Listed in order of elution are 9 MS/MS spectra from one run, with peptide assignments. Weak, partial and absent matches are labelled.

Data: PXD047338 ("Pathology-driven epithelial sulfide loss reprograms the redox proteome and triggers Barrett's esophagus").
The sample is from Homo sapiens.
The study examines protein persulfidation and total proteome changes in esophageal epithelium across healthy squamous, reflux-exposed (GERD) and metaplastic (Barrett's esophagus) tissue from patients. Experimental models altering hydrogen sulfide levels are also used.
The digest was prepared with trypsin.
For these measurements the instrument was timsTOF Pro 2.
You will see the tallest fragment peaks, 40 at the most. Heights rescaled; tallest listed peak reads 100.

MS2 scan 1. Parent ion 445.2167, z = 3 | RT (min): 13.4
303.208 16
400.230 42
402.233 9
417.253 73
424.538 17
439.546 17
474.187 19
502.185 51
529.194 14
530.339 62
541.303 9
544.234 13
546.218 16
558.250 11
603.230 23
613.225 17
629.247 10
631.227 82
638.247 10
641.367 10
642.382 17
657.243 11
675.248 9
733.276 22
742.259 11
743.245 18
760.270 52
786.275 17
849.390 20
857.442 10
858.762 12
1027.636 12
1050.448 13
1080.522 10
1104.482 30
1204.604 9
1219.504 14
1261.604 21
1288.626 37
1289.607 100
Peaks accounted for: 417.253 is y3 | 530.339 is y4 | 400.230 is y3-NH3 | 1104.482 is y8 | 439.546 is p-NH3+++ | 786.275 is b6-H2O | 303.208 is y2 | 544.234 is y8-NH3++ | 657.243 is b5-H2O | 641.367 is y5-H2O | 675.248 is b5
Best candidate: TKYEEEINKR plus an aluminium ion in place of three protons (+23.958 Da), site not determined (prob. 90%)

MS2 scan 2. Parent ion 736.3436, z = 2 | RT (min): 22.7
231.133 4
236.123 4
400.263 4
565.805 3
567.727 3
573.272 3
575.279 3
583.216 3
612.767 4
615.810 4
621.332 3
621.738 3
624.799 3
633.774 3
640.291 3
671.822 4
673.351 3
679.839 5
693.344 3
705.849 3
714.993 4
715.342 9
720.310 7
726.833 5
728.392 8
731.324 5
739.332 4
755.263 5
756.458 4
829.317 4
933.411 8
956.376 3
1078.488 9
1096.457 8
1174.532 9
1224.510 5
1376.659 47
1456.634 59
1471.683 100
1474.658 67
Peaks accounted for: nothing assigned
Best candidate: no confident match

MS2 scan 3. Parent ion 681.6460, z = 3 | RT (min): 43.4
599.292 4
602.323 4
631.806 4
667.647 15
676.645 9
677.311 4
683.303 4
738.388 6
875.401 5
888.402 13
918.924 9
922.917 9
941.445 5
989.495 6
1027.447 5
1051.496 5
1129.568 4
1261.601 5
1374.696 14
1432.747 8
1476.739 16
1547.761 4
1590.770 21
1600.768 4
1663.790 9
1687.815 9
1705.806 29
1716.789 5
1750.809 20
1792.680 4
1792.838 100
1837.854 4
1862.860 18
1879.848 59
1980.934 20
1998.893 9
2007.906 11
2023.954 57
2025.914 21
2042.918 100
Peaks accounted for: 1792.838 is y16 | 2042.918 is p | 1879.848 is y17 | 1705.806 is y15 | 1590.770 is y14 | 1862.860 is y17-NH3 | 1374.696 is y12 | 888.402 is y16-NH3++ | 1687.815 is y15-H2O | 738.388 is y13++ | 989.495 is y9 | 1261.601 is y11 | 1129.568 is y10-NH3
Best candidate: YSSDDTLDR(+0.98)ISDRNDAAK (prob. 35%); alternatively something else (prob. 65%)

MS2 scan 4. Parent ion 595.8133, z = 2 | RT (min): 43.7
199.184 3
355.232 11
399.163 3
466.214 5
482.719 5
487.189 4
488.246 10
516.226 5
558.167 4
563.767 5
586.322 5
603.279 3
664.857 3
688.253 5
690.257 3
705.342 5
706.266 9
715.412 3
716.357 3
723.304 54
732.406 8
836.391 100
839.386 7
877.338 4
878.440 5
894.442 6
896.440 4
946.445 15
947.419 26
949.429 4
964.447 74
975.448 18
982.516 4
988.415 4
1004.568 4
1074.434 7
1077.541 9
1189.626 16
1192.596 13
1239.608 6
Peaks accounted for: 836.391 is y6 | 964.447 is y7 | 723.304 is y5 | 947.419 is y7-NH3 | 946.445 is y7-H2O | 355.232 is b3 | 1077.541 is y8 | 466.214 is y3 | 199.184 is a2
Best candidate: LLQLQEQM(+31.99)R (prob. 90%)

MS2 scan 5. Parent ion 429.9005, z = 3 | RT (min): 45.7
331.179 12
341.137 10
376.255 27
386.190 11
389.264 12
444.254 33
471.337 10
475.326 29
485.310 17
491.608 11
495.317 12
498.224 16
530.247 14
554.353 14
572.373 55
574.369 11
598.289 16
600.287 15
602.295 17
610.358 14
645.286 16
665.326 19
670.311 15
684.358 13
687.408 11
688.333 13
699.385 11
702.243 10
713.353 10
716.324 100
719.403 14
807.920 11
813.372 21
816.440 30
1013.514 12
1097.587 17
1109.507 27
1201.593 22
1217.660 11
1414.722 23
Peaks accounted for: 716.324 is b7 | 572.373 is y5 | 816.440 is y7 | 475.326 is y4 | 376.255 is y3 | 813.372 is b8 | 688.333 is a7 | 1013.514 is b10 | 687.408 is y6
Best candidate: AFT(-18.01)GIEDPVTKK (prob. 80%); alternatively something else (prob. 20%)

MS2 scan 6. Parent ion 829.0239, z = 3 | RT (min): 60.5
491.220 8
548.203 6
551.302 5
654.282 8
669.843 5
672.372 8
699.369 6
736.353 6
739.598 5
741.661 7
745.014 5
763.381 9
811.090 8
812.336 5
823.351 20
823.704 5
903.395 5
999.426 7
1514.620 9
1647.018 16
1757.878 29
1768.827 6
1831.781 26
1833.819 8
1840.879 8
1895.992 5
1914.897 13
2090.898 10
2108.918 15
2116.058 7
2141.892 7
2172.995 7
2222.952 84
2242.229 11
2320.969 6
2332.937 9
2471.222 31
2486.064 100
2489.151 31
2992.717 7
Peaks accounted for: 2222.952 is y19 | 1831.781 is y16 | 823.351 is p-NH3+++ | 2108.918 is y18 | 2090.898 is y18-H2O | 763.381 is y6 | 654.282 is b5 | 491.220 is b4 | 551.302 is y4
Best candidate: YVNNYTNSFGGEW(+31.99)SAPDTM(+15.99)KR (prob. 30%); alternatively something else (prob. 70%)

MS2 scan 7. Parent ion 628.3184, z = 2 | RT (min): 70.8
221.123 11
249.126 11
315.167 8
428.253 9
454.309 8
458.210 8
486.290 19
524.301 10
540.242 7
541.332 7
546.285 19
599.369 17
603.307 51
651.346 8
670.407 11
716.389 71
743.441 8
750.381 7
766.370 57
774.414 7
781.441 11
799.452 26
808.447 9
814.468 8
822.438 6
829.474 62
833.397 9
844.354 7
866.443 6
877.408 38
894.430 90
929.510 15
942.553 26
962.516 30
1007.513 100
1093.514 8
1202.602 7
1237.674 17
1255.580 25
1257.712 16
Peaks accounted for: 1007.513 is y8 | 894.430 is y7 | 766.370 is y6 | 877.408 is y7-NH3 | 249.126 is b2 | 651.346 is y5
Best candidate: TFLQDNSW(+3.99)IK (prob. 35%); alternatively something else (prob. 65%)

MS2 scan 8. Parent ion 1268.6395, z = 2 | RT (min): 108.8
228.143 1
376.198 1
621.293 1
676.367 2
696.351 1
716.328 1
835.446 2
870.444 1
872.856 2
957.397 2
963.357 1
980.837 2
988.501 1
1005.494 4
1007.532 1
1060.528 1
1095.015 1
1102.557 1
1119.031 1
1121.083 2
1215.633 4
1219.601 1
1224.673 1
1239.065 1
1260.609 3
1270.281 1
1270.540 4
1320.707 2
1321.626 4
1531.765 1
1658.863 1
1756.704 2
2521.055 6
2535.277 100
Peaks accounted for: 1321.626 is y13 | 1215.633 is b13 | 1005.494 is b11 | 376.198 is y4 | 1531.765 is y15 | 1102.557 is b12
Best candidate: NSILASSGFGAPLPSSSQ(+0.98)PLTFGSGR (prob. 45%); alternatively something else (prob. 55%)

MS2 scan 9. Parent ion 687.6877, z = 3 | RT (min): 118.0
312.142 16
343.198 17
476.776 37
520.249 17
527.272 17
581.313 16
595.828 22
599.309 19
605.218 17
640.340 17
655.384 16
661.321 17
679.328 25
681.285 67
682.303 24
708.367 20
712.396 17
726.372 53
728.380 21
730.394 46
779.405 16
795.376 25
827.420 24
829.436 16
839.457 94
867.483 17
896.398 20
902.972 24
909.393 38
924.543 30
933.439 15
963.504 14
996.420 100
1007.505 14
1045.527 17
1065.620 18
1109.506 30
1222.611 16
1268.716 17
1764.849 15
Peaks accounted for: 996.420 is y9 | 839.457 is b8 | 681.285 is y6 | 726.372 is b7 | 909.393 is y8 | 1109.506 is y10 | 708.367 is b7-H2O | 1065.620 is b10 | 527.272 is b5
Best candidate: LQN(+0.98)GLQALLISDLSNM(+15.99)EGK (prob. 80%); alternatively LQ(+0.98)NGLQALLISDLSNM(+15.99)EGK (prob. 5%)
These differ only in where the modification sits.